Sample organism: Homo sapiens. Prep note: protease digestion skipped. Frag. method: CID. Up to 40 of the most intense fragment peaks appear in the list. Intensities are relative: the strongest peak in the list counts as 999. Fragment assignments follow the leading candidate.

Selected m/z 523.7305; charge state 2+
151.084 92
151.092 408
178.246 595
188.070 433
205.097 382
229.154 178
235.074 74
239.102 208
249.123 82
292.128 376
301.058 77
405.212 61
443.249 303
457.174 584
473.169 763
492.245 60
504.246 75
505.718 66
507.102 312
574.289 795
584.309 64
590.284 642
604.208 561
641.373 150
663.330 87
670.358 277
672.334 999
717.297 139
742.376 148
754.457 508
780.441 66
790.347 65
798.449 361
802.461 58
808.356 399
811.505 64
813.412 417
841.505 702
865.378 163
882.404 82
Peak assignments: y2 +GY 239.102, y4 +SM[Oxidation] 473.169, y5 +M 604.208, y6 +I 717.297, b4 443.249, b5 +M 574.289, b7 +SM[Oxidation] 808.356, b8 +G 865.378, b7-H2O 790.347
Peptide call: VTEIMSM[Oxidation]GY
ID confidence: 0.75
Also possible: VTEIM[Oxidation]SMGY [0.25]
The peaks do not settle the modification site.
Precursor neutral mass: 1045.446 Da